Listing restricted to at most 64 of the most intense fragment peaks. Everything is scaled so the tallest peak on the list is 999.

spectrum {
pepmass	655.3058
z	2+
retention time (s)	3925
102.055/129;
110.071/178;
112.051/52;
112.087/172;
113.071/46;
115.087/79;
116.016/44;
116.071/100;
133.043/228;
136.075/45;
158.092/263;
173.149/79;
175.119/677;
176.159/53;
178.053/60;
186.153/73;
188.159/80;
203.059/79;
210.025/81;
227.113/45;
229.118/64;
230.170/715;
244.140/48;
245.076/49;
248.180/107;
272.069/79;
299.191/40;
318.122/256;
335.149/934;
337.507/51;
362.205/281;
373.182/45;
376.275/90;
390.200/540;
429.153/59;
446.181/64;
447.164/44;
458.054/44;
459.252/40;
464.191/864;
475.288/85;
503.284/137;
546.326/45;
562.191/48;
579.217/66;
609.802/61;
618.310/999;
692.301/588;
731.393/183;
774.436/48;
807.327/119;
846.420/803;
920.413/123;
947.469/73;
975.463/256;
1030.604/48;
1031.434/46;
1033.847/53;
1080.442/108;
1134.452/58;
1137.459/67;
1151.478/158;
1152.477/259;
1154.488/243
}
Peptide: [TMT6plex]-C[Carbamidomethyl]IDIDEC[Carbamidomethyl]R
P(correct): 50%
Runners-up: [TMT6plex]-C[Carbamidomethyl]LDIDEC[Carbamidomethyl]R (prob. 50%)
Peaks accounted for, assuming the first:
- 102.055: immonium E
- 112.087: immonium R-NH3
- 133.043: immonium C(cam)
- 158.092: y1-NH3
- 175.119: y1
- 229.118: int ID
- 230.170: tag ion
- 245.076: int DE
- 318.122: y2-NH3
- 335.149: y2
- 362.205: a1
- 390.200: b1
- 446.181: y3-H2O
- 447.164: y3-NH3
- 464.191: y3
- 475.288: a2
- 503.284: b2
- 562.191: y4-NH3
- 579.217: y4
- 618.310: b3
- 692.301: y5
- 731.393: b4
- 807.327: y6
- 846.420: b5
- 920.413: y7
- 947.469: a6
- 975.463: b6

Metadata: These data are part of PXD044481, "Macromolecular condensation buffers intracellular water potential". The material is from Mus musculus. Recorded for this sample: material: primary lung fibroblasts; tmt channels: control, hypoosmotic, hyperosmotic, low temperature, high temperature (duplicates) mixed in one run. The protease here was trypsin. Instrument: Q Exactive, HCD.